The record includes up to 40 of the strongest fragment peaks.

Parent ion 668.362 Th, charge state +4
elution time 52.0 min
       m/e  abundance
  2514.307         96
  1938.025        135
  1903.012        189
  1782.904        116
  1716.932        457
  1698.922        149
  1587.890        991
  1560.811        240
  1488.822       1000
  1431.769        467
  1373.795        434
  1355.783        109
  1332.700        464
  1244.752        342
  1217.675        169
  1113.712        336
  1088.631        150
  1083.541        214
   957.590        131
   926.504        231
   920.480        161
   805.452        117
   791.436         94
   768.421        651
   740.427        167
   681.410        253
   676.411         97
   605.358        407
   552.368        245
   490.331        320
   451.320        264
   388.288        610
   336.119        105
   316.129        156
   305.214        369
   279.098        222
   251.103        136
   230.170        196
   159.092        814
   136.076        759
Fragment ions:
mz,ion
136.076,Y immonium
159.092,W immonium
251.103,a(2)
279.098,b(2)
305.214,intact tag
316.129,int. WE
336.119,b(3)
451.320,y(1)
490.331,int. GK[TMTpro]
552.368,y(2)
605.358,int. DGK[TMTpro]
676.411,int. GK[TMTpro]W
681.410,y(3)
740.427,a(4)
768.421,b(4)
791.436,int. DGK[TMTpro]W
805.452,int. GK[TMTpro]WE
1083.541,b(6)
1113.712,y(4)
1244.752,y(5)
1355.783,y(6)-18
1373.795,y(6)
1488.822,y(7)
1587.890,y(8)
1698.922,y(9)-18
1716.932,y(9)
1903.012,y(10)
Peptide matches:
1. YDGK[TMTpro]WEVDEMK[TMTpro]ETK[TMTpro], probability 0.99
Molecular formula: C101[13C]21H191N21[15N]6O36S | Theoretical neutral mass: 2669.4192 Da | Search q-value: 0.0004 | Species: Rattus norvegicus | Order not fixed by the main ion series: Y1-D2

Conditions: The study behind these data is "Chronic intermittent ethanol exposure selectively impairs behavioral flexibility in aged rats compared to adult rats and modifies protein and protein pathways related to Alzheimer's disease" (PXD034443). The sample comes from Rattus norvegicus. Experimental condition: material: hippocampus; time: young adult (8 weeks old at start); tmt mix: ethanol gavage and water gavage rats; fraction: 20. Protease used: trypsin. Instrument used: Q Exactive HF.